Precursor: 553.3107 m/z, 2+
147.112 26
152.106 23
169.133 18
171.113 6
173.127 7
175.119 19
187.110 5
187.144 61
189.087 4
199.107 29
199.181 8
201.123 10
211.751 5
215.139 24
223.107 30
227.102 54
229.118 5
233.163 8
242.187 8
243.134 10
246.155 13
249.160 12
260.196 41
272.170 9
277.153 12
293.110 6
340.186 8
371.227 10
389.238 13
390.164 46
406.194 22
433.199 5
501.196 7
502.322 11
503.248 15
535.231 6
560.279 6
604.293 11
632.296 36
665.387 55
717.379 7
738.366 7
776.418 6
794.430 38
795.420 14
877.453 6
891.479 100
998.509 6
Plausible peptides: {"LTPEYLELK": "confident, 99%"}
Chemical formula: C52H84N10O16
Calculated mass: 1104.6067 Da
Backbone bonds with an ion: 7 of 8
Marked peaks:
147.112 26 y1
152.106 23 n/a
169.133 18 n/a
171.113 6 int. TP-CO
173.127 7 n/a
175.119 19 n/a
187.110 5 n/a
187.144 61 a2
189.087 4 n/a
199.107 29 int. TP
199.181 8 n/a
201.123 10 n/a
211.751 5 n/a
215.139 24 b2
223.107 30 n/a
227.102 54 int. PE
229.118 5 n/a
233.163 8 n/a
242.187 8 y2-H2O
243.134 10 int. LE
246.155 13 n/a
249.160 12 int. YL-CO
260.196 41 y2
272.170 9 n/a
277.153 12 int. YL
293.110 6 n/a
340.186 8 n/a
371.227 10 y3-H2O
389.238 13 y3
390.164 46 int. PEY
406.194 22 int. EYL
433.199 5 n/a
501.196 7 n/a
502.322 11 y4
503.248 15 int. PEYL
535.231 6 n/a
560.279 6 n/a
604.293 11 b5
632.296 36 n/a
665.387 55 y5
717.379 7 b6
738.366 7 n/a
776.418 6 y6-H2O
794.430 38 y6
795.420 14 n/a
877.453 6 n/a
891.479 100 y7
998.509 6 n/a

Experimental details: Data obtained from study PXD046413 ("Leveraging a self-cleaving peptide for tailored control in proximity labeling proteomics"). Origin (species): Homo sapiens. The sample: material: cells; extract: streptavidin pull-down of biotinylated proteins. Proteins were cut into peptides with trypsin. MS used: Q Exactive HF. The peak lists were processed by MaxQuant, which moves fragments of known charge to their 1+ m/z.